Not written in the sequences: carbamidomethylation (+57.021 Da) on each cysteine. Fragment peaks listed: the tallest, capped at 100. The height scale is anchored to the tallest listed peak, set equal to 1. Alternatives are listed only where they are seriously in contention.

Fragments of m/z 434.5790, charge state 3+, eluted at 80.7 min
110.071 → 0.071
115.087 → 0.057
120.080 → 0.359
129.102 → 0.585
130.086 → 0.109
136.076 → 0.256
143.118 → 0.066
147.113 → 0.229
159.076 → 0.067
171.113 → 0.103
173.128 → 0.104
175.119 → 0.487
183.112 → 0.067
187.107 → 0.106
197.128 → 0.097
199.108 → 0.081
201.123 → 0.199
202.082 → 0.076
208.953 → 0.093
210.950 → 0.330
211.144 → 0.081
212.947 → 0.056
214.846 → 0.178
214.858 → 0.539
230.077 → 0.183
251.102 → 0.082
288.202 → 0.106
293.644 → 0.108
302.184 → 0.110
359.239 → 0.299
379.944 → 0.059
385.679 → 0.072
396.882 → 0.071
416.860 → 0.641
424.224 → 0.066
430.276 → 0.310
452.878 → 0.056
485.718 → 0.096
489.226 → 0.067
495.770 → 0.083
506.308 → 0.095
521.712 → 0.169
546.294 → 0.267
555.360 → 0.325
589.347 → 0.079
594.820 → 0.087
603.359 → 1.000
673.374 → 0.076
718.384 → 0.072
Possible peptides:
* IPTGSKDPFALR, probability 0.99
Monoisotopic mass: 1300.7139 Da
Error: +0.9 ppm
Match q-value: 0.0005
Neutral mass: 1300.715 Da
Peak identities:
mz,ion
120.080,imm F
175.119,y1
211.144,b2
288.202,y2
302.184,y5++
359.239,y3
396.882,y11+++
495.770,y9++
506.308,y4
546.294,y10++
594.820,y11++
603.359,y5
718.384,y6

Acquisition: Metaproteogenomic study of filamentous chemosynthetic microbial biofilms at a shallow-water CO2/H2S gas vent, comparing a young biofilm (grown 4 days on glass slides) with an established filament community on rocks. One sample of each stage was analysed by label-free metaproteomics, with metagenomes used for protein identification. Sample conditions: organism: microbial mat metagenome (Epsilon- and Gammaproteobacteria); material: filamentous microbial biofilm; setting: shallow-water marine gas vent, about 3 m depth; extract: total protein, Laemmli buffer and urea, in-gel trypsin digest; method: label-free nanoLC-MS/MS, C18, Q Exactive HF, data-dependent acquisition. Digestion was done with trypsin.